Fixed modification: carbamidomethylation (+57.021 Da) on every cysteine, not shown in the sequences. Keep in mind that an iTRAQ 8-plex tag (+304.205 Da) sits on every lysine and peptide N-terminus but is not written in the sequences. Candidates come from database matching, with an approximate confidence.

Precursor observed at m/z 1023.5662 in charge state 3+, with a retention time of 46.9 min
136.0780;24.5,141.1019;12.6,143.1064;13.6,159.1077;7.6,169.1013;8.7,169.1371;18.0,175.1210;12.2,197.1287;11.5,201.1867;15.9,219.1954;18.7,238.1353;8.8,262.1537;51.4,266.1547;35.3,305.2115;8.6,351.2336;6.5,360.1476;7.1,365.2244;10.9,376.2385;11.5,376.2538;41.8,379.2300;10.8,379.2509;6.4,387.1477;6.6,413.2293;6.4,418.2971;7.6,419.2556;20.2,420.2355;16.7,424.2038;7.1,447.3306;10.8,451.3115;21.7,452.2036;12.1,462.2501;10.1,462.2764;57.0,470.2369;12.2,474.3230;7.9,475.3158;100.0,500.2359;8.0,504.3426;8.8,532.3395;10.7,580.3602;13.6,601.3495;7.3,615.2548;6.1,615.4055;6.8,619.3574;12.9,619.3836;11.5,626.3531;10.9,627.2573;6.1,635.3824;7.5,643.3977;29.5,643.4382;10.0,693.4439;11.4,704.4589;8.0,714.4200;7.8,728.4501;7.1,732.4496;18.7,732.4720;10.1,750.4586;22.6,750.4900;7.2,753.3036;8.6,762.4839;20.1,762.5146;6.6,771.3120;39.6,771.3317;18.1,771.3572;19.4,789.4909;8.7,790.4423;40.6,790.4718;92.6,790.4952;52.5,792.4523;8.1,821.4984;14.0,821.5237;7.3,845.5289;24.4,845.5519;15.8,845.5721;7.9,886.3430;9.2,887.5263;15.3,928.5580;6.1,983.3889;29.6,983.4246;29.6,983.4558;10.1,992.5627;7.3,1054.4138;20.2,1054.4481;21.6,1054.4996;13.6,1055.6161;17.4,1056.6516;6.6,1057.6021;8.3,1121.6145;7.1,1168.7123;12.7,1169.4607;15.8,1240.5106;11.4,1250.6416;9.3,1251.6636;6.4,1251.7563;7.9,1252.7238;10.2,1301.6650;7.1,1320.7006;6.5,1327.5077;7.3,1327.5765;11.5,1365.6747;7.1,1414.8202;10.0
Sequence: NLSLIM[Oxidation]EENGVDIADAELAGLEK [0.90]
Mods: oxidation on M6
Elemental formula: C118[13C]14H222N32[15N]2O46S
Theoretical neutral mass: 3067.6209 Da
Precursor mass error: +18.2 ppm
Share of listed intensity explained: 15%
Backbone bonds with an ion: 14 of 22
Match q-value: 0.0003
Observed mass: 3067.677 Da
Peak labels:
  451.31 y1
  580.36 y2
  693.44 y3
  750.46 y4
  821.50 y5
  1320.70 y10
  419.26 b1
  532.34 b2
  619.38 b3
  732.45 b4
  845.53 b5
  992.56 b6
  1121.61 b7
  1250.64 b8
  601.35 b3-18
  504.34 a2
  704.46 a4
  305.21 whole tag

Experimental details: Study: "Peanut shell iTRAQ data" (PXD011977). Organism: Arachis hypogaea. The sample: run type: fraction series; material: shell; extract: high-pH reversed-phase peptide fraction; itraq channels: mixed treatment conditions. The proteins had been digested by trypsin. Mass spectrometer used: TripleTOF 5600.